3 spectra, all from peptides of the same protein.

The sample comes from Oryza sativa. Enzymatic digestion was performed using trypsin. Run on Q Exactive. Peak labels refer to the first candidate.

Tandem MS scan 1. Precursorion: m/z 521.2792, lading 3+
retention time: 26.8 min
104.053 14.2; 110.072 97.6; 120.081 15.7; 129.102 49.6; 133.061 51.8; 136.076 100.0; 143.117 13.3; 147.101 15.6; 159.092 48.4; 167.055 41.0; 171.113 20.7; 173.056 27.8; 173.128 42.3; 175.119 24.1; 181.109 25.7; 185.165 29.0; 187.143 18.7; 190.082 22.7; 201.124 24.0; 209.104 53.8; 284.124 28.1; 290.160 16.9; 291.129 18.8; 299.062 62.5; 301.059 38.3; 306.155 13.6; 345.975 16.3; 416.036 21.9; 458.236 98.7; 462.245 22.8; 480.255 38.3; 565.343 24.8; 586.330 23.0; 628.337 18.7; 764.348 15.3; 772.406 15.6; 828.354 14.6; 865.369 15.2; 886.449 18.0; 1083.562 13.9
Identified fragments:
175.12  y1 +R
458.24  y4 +PGE
586.33  y5 +K
772.41  y6 +W
886.45  y7 +N
209.10  b2 +HA
480.26  b5 +VAT
290.16  b3-H2O
462.25  b5-H2O
181.11  a2
284.12  internal PGE
110.07  imm(H)
159.09  imm(W)
Candidate: HAVATPVNWKPGER
Match probability: 99%

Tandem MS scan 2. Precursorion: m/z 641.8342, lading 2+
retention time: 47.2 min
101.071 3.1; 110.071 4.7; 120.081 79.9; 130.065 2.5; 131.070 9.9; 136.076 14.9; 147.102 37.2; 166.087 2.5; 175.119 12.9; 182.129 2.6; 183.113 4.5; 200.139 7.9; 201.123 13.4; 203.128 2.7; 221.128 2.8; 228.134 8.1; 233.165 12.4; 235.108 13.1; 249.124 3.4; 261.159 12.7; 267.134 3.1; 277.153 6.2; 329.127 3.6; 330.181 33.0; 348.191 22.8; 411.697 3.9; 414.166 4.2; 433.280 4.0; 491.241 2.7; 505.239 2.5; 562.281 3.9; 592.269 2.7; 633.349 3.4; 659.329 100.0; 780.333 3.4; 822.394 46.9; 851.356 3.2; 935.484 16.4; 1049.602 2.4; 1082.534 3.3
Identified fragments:
175.12  y1 +R
491.24  y4 +C(+57.02)VG
562.28  y5 +A
659.33  y6 +P
822.39  y7 +Y
411.70  y7 2+
935.48  y8 +L
1082.53  y9 +F
201.12  b2 +LS
348.19  b3 +F
183.11  b2-H2O
330.18  b3-H2O
233.17  internal FL-CO
235.11  internal SF
261.16  internal FL
277.15  internal LY
329.13  internal PAC(+57.02)
120.08  imm(F)
136.08  imm(Y)
Candidate: LSFLYPAC(+57.02)VGR
Match probability: 99%

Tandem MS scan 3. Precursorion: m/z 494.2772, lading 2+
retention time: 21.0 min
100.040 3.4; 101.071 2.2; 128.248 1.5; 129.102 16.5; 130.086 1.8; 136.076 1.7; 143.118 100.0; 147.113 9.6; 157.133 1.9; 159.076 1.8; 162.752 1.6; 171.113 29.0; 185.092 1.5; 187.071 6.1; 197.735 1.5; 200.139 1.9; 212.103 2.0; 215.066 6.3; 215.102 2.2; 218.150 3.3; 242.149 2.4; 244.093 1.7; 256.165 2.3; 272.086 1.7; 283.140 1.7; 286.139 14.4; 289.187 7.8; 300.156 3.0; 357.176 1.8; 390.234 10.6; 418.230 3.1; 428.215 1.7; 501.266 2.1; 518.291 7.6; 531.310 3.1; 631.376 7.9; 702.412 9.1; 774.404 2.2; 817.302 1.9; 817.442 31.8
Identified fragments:
147.11  y1 +K
218.15  y2 +A
289.19  y3 +A
390.23  y4 +T
518.29  y5 +Q
631.38  y6 +L
702.41  y7 +A
817.44  y8 +D
171.11  b2 +AV
286.14  b3 +D
357.18  b4 +A
129.10  y1-H2O
130.09  y1-NH3
200.14  y2-H2O
501.27  y5-NH3
143.12  a2
159.08  internal DA-CO
187.07  internal DA
215.10  internal VD
242.15  internal LQ
300.16  internal DAL
428.22  internal DALQ
101.07  imm(Q)
Candidate: AVDALQTAAK
Match probability: 99%

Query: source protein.
1-Cys peroxiredoxin A (Os07g0638300, P0C5C9).

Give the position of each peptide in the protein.
LSFLYPACVGR (141-151), AVDALQTAAK (159-168), HAVATPVNWKPGER (169-182).

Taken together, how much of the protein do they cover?
The peptides include 35 of the 220 residues of the protein (16%).